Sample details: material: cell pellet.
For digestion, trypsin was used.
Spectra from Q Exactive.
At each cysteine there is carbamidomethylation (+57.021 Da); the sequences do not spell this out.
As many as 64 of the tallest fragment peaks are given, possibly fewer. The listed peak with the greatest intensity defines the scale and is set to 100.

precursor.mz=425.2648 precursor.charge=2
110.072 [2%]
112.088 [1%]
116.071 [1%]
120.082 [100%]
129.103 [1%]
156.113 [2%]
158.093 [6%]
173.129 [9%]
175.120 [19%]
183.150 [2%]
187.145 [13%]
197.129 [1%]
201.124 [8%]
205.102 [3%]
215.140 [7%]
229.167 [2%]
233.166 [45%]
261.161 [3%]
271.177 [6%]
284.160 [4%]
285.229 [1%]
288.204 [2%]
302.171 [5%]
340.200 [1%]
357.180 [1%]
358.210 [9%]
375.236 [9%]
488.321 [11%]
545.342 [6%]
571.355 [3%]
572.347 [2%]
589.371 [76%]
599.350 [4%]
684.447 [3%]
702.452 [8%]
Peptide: FITLSLR
Certainty: 90%
Competing matches: IFKVTNK - 5%
More than one sequence is compatible with the scan.
PTMs: none
Molecular formula: C40H68N10O10
Precursor error: +3.6 ppm
Annotated peaks (first sequence):
110.072 [2%] = ?
112.088 [1%] = Imm-R-NH3
116.071 [1%] = ?
120.082 [100%] = Imm-F
129.103 [1%] = ?
156.113 [2%] = ?
158.093 [6%] = y1-NH3
173.129 [9%] = int. LS-CO
175.120 [19%] = y1
183.150 [2%] = ?
187.145 [13%] = int. IT-CO
197.129 [1%] = int. IT-H2O
201.124 [8%] = int. LS
205.102 [3%] = ?
215.140 [7%] = int. IT
229.167 [2%] = ?
233.166 [45%] = a2
261.161 [3%] = b2
271.177 [6%] = y2-NH3
284.160 [4%] = int. TLS-H2O
285.229 [1%] = ?
288.204 [2%] = y2
302.171 [5%] = int. TLS
340.200 [1%] = ?
357.180 [1%] = ?
358.210 [9%] = y3-NH3
375.236 [9%] = y3
488.321 [11%] = y4
545.342 [6%] = ?
571.355 [3%] = y5-H2O
572.347 [2%] = y5-NH3
589.371 [76%] = y5
599.350 [4%] = ?
684.447 [3%] = y6-H2O
702.452 [8%] = y6